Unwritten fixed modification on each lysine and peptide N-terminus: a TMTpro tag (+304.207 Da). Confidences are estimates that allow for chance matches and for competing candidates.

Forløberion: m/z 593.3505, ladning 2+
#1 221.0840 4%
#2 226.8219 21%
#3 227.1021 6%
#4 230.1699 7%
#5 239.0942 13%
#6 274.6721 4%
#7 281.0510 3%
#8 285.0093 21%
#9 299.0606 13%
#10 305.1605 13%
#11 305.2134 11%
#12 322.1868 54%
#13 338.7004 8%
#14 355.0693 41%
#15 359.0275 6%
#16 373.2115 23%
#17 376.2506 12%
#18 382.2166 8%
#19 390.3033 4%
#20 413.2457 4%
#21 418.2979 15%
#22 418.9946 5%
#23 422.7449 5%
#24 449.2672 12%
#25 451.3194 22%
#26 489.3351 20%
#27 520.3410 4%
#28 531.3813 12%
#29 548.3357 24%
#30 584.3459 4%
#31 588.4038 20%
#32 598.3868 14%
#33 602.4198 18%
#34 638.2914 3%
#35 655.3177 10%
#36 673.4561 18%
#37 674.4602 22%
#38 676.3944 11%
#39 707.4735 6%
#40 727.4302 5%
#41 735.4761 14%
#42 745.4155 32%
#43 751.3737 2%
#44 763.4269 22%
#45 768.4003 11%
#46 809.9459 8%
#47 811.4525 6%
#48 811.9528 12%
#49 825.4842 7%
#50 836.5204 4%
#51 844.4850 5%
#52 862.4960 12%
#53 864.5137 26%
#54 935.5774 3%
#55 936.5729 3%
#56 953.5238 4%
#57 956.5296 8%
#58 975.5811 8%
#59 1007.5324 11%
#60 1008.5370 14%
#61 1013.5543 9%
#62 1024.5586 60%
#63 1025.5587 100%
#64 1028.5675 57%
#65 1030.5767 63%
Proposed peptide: LLGFEFR (98%)
Formula: C51[13C]7H89N11[15N]2O13
Mass error: -1.2 ppm
Cleavages seen: 5 of 6
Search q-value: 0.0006
Taxon: Bdellovibrio bacteriovorus
Neutral mass: 1184.686 Da
Peaks accounted for:
322.1868	y2+ +FR
655.3177	y5+ +GFE
768.4003	y6+ +L
418.2979	b1+ +L
531.3813	b2+ +L
588.4038	b3+ +G
735.4761	b4+ +F
864.5137	b5+ +E
305.1605	y2-NH3+
638.2914	y5-NH3+
751.3737	y6-NH3+
390.3033	a1+
707.4735	a4+
836.5204	a5+
584.3459	prec-H2O++
305.2134	whole tag

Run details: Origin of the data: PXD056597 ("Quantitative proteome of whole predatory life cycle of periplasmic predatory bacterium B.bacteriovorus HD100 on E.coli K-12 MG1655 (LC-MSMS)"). Species: Bdellovibrio bacteriovorus HD100. Protease: trypsin. The instrument used was Orbitrap Fusion Lumos.